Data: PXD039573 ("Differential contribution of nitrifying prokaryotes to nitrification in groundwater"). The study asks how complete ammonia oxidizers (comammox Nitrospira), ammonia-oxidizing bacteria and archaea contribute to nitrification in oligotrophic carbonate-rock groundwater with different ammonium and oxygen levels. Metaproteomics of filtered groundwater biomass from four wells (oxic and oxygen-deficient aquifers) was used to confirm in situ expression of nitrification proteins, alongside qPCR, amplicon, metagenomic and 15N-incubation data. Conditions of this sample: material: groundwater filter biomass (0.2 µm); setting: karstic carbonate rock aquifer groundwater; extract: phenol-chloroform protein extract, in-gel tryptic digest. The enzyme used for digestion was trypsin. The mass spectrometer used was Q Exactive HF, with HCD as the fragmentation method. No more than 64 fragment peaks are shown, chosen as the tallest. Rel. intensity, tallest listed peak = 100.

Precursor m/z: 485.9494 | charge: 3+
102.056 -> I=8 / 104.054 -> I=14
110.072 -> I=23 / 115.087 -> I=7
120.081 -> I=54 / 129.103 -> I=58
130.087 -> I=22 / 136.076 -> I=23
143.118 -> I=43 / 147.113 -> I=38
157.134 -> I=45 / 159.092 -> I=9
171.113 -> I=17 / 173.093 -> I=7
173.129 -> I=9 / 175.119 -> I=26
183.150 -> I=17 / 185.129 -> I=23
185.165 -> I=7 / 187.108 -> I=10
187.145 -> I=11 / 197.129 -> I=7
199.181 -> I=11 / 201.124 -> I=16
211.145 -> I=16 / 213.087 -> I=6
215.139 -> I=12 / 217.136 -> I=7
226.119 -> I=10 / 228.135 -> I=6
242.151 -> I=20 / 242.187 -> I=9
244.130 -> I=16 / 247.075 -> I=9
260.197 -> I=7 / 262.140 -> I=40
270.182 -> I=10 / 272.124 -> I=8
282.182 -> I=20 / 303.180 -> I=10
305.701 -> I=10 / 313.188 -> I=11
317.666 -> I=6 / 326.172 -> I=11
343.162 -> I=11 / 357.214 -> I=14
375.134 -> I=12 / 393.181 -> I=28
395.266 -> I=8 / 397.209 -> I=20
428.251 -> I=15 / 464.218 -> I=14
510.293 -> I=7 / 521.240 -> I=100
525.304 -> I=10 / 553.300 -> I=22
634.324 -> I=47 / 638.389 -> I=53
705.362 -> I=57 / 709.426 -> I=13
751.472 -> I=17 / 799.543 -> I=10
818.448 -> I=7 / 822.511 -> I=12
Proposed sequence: IKDPLAIALGAMDK [99%]
PTMs: none
Intensity explained: 68%
Observed mass: 1454.826 Da
Order not shown by the fragments: I1-K2, P4-A6
What each peak is: {"M immonium": 104.05, "y1-H2O": 129.10, "y1-NH3": 130.09, "LG-CO internal": 143.12, "y1": 147.11, "LA-CO internal": 157.13, "LG internal": 171.11, "PL-CO internal": 183.15, "LA internal": 185.13, "PL internal": 211.15, "DP internal": 213.09, "ALG internal": 242.15, "b2": 242.19, "y2-H2O": 244.13, "MD internal": 247.08, "y2": 262.14, "PLA internal": 282.18, "ALGA internal": 313.19, "y6^2+": 317.67, "DPL internal": 326.17, "b3": 357.21, "GAMD internal": 375.13, "y3": 393.18, "PLAI internal": 395.27, "DPLA internal": 397.21, "y4": 464.22, "y5": 521.24, "y6": 634.32, "b6": 638.39, "y7": 705.36, "b7": 751.47, "y8": 818.45, "b8": 822.51}